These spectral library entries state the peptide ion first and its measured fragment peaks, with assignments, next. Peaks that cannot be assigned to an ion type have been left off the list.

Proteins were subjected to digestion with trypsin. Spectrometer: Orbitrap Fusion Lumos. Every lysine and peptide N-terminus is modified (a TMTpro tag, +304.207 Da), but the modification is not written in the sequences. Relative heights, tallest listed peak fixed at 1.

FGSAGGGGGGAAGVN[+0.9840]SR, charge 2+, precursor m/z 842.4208
[262.151,1.000] [y2];
[360.149,0.036] [y3-NH3];
[377.178,0.096] [y3];
[424.287,0.053] [a1];
[452.283,0.114] [b1];
[509.306,0.040] [b2];
[596.338,0.075] [b3];
[667.376,0.052] [b4];
[724.386,0.036] [b5];
[960.447,0.042] [y12];
[1017.475,0.052] [y13];
[1080.533,0.057] [b11];
[1088.506,0.060] [y14];
[1151.573,0.072] [b12];
[1232.562,0.117] [y16];
[1422.688,0.264] [b15]
P(correct): 99%

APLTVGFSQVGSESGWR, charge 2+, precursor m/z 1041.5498
[175.118,0.040] [y1];
[305.214,0.134] [tag ion];
[312.189,0.034] [internal PLT];
[348.256,0.302] [a1];
[376.250,1.000] [b1];
[418.216,0.038] [y3];
[488.223,0.035] [y4-NH3];
[505.247,0.103] [y4];
[558.391,0.067] [a3];
[586.384,0.122] [b3];
[687.431,0.091] [b4];
[778.344,0.109] [y7];
[786.497,0.076] [b5];
[843.519,0.060] [b6];
[877.411,0.050] [y8];
[1005.462,0.071] [y9];
[1092.498,0.091] [y10];
[1205.690,0.036] [b9];
[1239.562,0.035] [y11];
[1279.561,0.031] [y12-NH3];
[1296.593,0.291] [y12];
[1395.654,0.158] [y13];
[1496.708,0.190] [y14];
[1609.791,0.044] [y15];
[1706.845,0.856] [y16]
P(correct): 99%

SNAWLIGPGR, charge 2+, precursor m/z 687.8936
[212.103,0.141] [internal GPG];
[305.214,0.433] [tag ion];
[312.165,0.240] [y3-NH3];
[329.193,0.245] [y3];
[369.187,0.502] [y4-NH3];
[386.214,0.634] [y4];
[392.245,0.184] [b1];
[482.270,0.125] [y5-NH3];
[499.297,0.308] [y5];
[506.289,0.245] [b2];
[577.326,0.755] [b3];
[612.381,0.247] [y6];
[678.886,0.207] [parent-H2O^2];
[679.381,0.210] [parent-NH3^2];
[735.407,0.219] [a4];
[763.404,0.936] [b4];
[798.463,0.254] [y7];
[869.493,0.322] [y8];
[876.487,1.000] [b5];
[983.543,0.317] [y9];
[989.574,0.352] [b6];
[1046.591,0.197] [b7]
P(correct): 99%

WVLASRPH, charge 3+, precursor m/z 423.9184
[156.077,0.071] [y1];
[235.118,0.073] [y2-H2O];
[253.129,0.210] [y2];
[284.153,0.069] [y5^2];
[305.215,0.224] [tag ion];
[315.178,0.073] [internal ASR];
[428.263,0.093] [internal LASR];
[463.298,0.469] [a1];
[479.235,0.046] [y4-NH3];
[491.293,1.000] [b1];
[496.261,0.325] [y4];
[550.274,0.067] [y5-NH3];
[562.365,0.098] [a2];
[567.299,0.790] [y5];
[590.362,0.493] [b2];
[663.351,0.048] [y6-NH3];
[680.383,0.490] [y6];
[703.447,0.051] [b3];
[779.453,0.067] [y7]
P(correct): 99%

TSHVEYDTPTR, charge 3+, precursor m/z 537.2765
[110.071,0.616] [immonium H];
[175.119,0.118] [y1];
[201.123,0.041] [internal VE-CO];
[209.140,0.025] [internal HV-CO];
[225.098,0.032] [internal SH];
[229.118,0.041] [internal VE];
[237.134,0.024] [internal HV];
[306.675,0.180] [b3-H2O^2];
[315.680,0.823] [b3^2];
[356.192,0.230] [y3-NH3];
[365.214,0.144] [b4^2];
[373.219,0.170] [y3];
[406.262,0.204] [b1];
[429.735,0.236] [b5^2];
[430.240,0.246] [b5^2 isotope];
[457.239,0.052] [y4-NH3];
[465.299,0.073] [a2];
[474.266,0.779] [y4];
[475.282,0.269] [b2-H2O];
[493.294,1.000] [b2];
[511.267,0.027] [b6^2];
[559.267,0.035] [y9^2];
[568.780,0.081] [b7^2];
[589.293,0.194] [y5];
[602.358,0.169] [a3];
[602.783,0.017] [y10^2];
[610.300,0.026] [b8-H2O^2];
[612.342,0.070] [b3-H2O];
[630.353,0.458] [b3];
[729.421,0.023] [b4];
[734.345,0.022] [y6-H2O];
[735.329,0.026] [y6-NH3];
[752.356,0.433] [y6];
[858.461,0.012] [b5];
[863.388,0.131] [y7-H2O];
[881.398,0.786] [y7];
[962.454,0.021] [y8-H2O];
[980.467,0.342] [y8];
[1117.525,0.040] [y9];
[1204.556,0.052] [y10]
P(correct): 99%